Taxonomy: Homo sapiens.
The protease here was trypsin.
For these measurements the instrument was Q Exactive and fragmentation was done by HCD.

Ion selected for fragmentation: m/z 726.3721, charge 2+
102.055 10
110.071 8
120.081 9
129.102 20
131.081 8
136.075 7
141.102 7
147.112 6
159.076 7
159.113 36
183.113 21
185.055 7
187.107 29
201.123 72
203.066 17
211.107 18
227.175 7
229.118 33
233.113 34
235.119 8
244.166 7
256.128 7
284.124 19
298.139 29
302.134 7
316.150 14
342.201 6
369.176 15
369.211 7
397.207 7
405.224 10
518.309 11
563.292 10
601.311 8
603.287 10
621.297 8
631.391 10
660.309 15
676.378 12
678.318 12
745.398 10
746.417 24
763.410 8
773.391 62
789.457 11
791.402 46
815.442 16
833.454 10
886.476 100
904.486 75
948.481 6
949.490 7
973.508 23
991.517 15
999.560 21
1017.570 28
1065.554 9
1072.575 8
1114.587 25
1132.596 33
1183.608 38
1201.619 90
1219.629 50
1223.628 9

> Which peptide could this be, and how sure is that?
EVGTPHGIILDSVD (prob. 99%)

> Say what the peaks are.
a1: 102.055
Imm-H: 110.071
internal GT-28: 131.081
internal GT: 159.076
internal SV-28: 159.113
internal DS-18: 185.055
internal SV: 187.107
a2: 201.123
internal DS: 203.066
b2-18: 211.107
internal II: 227.175
b2: 229.118
y2: 233.113
internal PH: 235.119
internal GTP: 256.128
internal LDS-18: 298.139
y3-18: 302.134
internal LDS: 316.150
internal ILD: 342.201
b4-18: 369.176
internal PHGI: 405.224
internal PHGII: 518.309
b12-18^2: 601.311
b6-18: 603.287
b6: 621.297
internal PHGIIL: 631.391
b7-18: 660.309
b7: 678.318
a8: 763.410
b8-18: 773.391
b8: 791.402
b9-18: 886.476
b9: 904.486
b10-18: 999.560
b10: 1017.570
y10: 1065.554
b11-18: 1114.587
b11: 1132.596
b12-18: 1201.619
b12: 1219.629
y12: 1223.628

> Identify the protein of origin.
Hemopexin (HPX, P02790), residues 348 to 361.

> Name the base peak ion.
m/z 886.476: b9-18, the first 9 residues (EVGTPHGII), charge 1+ after loss of water.

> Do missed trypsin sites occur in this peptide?
Missed sites: 0.